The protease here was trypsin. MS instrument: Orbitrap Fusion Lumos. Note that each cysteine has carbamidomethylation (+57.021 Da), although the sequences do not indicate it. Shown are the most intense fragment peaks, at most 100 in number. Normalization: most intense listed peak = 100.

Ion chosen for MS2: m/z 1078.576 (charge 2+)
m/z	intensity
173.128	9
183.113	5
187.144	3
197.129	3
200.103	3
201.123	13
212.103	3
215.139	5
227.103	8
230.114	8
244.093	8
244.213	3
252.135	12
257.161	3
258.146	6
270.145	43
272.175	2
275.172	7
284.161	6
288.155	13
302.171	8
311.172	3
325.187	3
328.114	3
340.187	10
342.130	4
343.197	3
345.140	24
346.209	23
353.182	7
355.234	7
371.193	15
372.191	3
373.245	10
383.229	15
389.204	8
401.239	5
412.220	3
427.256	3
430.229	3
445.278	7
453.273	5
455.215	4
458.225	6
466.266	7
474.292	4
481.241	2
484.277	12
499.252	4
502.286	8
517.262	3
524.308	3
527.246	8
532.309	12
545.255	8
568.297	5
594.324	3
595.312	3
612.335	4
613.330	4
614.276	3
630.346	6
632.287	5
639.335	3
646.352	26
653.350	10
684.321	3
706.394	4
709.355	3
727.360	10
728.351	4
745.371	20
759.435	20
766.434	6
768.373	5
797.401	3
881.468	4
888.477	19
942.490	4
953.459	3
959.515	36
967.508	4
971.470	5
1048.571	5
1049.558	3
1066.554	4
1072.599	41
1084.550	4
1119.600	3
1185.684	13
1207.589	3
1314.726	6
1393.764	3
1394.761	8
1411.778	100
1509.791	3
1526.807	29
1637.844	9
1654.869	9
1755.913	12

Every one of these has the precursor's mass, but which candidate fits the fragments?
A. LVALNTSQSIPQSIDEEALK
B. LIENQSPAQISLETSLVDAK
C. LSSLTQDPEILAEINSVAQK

Answer: C

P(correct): 0.99
Peak assignments: 173.128 [a2] | 183.113 [b2-H2O] | 187.144 [int. LT-CO] | 197.129 [int. LT-H2O] | 200.103 [int. AQ] | 201.123 [b2] | 212.103 [int. TQ-H2O] | 215.139 [int. LT] | 227.103 [int. PE] | 230.114 [int. TQ] | 244.093 [int. QD] | 257.161 [y2-H2O] | 258.146 [y2-NH3] | 270.145 [b3-H2O] | 275.172 [y2] | 284.161 [int. SLT-H2O] | 288.155 [b3] | 302.171 [int. SLT] | 325.187 [int. LTQ-H2O] | 340.187 [int. PEI] | 342.130 [int. DPE] | 343.197 [int. LTQ] | 345.140 [int. TQD] | 346.209 [y3] | 373.245 [a4] | 383.229 [b4-H2O] | 389.204 [int. SSLT] | 401.239 [b4] | 427.256 [int. EILA] | 430.229 [int. SLTQ] | 445.278 [y4] | 453.273 [int. PEIL] | 455.215 [int. DPEI] | 458.225 [int. LTQD] | 474.292 [a5] | 484.277 [b5-H2O] | 502.286 [b5] | 524.308 [int. PEILA] | 532.309 [y5] | 612.335 [b6-H2O] | 630.346 [b6] | 646.352 [y6] | 653.350 [int. PEILAE] | 706.394 [y13++] | 727.360 [b7-H2O] | 728.351 [b7-NH3] | 745.371 [b7] | 759.435 [y7] | 888.477 [y8] | 942.490 [y9-NH3] | 953.459 [b9-H2O] | 959.515 [y9] | 971.470 [b9] | 1072.599 [y10] | 1084.550 [b10] | 1185.684 [y11] | 1314.726 [y12] | 1393.764 [y13-H2O] | 1394.761 [y13-NH3] | 1411.778 [y13] | 1509.791 [y14-NH3] | 1526.807 [y14] | 1637.844 [y15-NH3] | 1654.869 [y15] | 1755.913 [y16]